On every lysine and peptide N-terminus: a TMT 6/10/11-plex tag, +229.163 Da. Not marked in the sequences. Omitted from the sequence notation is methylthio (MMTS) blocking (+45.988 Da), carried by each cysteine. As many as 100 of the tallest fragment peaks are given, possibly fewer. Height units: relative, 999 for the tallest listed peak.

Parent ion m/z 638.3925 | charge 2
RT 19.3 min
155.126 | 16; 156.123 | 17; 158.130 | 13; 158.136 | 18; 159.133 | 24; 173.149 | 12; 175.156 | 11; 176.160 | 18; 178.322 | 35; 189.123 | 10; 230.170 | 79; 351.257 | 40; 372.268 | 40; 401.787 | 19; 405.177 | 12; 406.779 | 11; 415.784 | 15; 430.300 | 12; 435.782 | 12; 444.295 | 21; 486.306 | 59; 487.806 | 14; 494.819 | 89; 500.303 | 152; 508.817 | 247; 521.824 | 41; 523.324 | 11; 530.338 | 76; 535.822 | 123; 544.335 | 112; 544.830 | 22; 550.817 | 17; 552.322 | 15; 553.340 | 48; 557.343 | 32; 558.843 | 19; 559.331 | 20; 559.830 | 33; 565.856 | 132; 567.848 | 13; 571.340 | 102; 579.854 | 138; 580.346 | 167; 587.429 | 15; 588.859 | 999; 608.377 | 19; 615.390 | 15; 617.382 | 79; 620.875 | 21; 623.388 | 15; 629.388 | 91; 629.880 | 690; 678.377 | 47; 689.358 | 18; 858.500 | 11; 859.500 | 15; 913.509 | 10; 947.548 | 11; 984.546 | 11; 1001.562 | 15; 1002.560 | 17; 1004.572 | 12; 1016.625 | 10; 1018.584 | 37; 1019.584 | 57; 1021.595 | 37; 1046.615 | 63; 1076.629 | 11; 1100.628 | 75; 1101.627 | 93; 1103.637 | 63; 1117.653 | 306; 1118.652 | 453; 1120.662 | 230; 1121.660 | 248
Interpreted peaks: y2 +AV 189.123; y7 689.358; b1 +K 587.429; b4²⁺ +RSG 444.295; b5 +E 1016.625; b5²⁺ 508.817; b6²⁺ +A 544.335; b7²⁺ +A 579.854; b4-NH3²⁺ 435.782; b5-NH3²⁺ 500.303; b6-NH3²⁺ 535.822; b7-NH3²⁺ 571.340; prec-H2O²⁺ 629.388; prec-NH3²⁺ 629.880; cleaved tag 230.170
Interpretation: KRSGEAAV (prob. 95%)
Formula: C49[13C]8H100N14[15N]2O16
Error: -0.6 ppm
Explained intensity: 31%
Protein match: ATP-dependent 6-phosphofructokinase, muscle type (Pfkm, P47857)
Position in protein: 773-780
Stretches of unproven order: R2-G4

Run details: The origin of the sample is Mus musculus. The sample: strain: C57BL/6J; material: quadriceps muscle; extract: TiO2 phosphopeptide enrichment (acetyl-lysine flow-through); sex: male; mixed groups: young, aged, aged + Corylin, pooled reference. Proteins were subjected to digestion with trypsin. Recorded on Orbitrap Fusion Lumos.